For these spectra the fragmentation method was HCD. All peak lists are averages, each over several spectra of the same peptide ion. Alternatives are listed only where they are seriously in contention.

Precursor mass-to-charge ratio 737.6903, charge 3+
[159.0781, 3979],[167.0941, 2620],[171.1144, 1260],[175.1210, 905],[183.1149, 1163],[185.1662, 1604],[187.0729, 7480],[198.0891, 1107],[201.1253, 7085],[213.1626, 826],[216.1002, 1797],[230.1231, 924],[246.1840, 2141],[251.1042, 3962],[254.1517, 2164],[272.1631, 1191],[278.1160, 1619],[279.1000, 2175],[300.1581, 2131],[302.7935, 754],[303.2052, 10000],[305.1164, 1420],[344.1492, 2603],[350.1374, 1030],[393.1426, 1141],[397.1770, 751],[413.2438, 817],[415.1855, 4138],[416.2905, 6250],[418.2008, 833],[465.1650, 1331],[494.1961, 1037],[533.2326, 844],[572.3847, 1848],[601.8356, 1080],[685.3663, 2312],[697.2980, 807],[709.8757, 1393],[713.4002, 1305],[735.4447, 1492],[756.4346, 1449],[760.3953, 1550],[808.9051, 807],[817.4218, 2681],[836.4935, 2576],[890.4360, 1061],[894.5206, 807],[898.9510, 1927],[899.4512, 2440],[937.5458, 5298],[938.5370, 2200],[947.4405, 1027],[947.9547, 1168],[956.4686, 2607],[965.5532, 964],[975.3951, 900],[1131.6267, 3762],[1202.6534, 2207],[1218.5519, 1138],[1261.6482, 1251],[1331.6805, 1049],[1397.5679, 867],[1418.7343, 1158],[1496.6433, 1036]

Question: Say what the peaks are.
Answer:
159.0781,a2
171.1144,internal-IG
185.1662,internal-VI-28
187.0729,b2
198.0891,internal-NT-18
213.1626,internal-VI
216.1002,internal-NT
246.1840,y2
251.1042,internal-DY-28
272.1631,a3
278.1160,internal-YN
279.1000,internal-DY
300.1581,b3
303.2052,y3
344.1492,internal-DID
393.1426,internal-DYN
397.1770,b4-18
415.1855,b4
416.2905,y4
494.1961,internal-DYNT
572.3847,y6
601.8356,y11^2
709.8757,y13^2
735.4447,y7
760.3953,y14^2
808.9051,y15-17^2
817.4218,y15^2
836.4935,y8
890.4360,y16-17^2
898.9510,y16^2
899.4512,y16^2 isotope
937.5458,y9
938.5370,y9 isotope
947.9547,y17-17^2
956.4686,y17^2
1131.6267,y10
1202.6534,y11
1418.7343,y13

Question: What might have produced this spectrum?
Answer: ADIDYNTSEAH[Carbamidomethyl]TTYGVIGVK
Posterior probability: 99%

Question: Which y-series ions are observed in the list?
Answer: y2, y3, y4, y6, y7, y8, y9, y10, y11, y13, y14, y15, y16 and y17.